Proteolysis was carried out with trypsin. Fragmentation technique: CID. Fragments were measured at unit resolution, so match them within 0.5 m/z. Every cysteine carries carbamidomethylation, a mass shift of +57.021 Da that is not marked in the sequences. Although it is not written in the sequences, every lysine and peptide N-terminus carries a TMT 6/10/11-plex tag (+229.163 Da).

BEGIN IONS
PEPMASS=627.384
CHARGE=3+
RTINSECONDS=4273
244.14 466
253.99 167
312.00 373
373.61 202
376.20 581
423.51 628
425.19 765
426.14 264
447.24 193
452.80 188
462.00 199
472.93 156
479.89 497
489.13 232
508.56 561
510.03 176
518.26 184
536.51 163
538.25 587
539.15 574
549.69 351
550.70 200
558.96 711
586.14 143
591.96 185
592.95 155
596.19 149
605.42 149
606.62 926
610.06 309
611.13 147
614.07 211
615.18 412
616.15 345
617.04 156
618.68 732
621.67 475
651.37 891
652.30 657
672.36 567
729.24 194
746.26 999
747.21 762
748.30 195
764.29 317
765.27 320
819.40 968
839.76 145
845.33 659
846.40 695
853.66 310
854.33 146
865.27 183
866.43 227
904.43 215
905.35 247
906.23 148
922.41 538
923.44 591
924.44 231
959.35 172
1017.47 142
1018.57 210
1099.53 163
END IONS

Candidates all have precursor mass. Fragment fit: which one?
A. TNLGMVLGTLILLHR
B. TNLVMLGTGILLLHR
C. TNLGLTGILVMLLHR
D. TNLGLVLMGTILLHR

A.

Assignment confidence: 99%
Fragment matches: 312.00 -> y2, 425.19 -> y3, 426.14 -> y3 iso1, 452.80 -> y8-H2O 2+, 462.00 -> y8 2+, 479.89 -> b7 2+, 508.56 -> b8 2+, 518.26 -> y9 2+, 538.25 -> y4, 549.69 -> b9-H2O 2+, 558.96 -> b9 2+, 615.18 -> b4 or b10 2+, 651.37 -> y5, 672.36 -> b11 2+, 729.24 -> b5-NH3, 746.26 -> b5, 764.29 -> y6, 845.33 -> b6, 853.66 -> b14 2+, 904.43 -> y8-H2O, 922.41 -> y8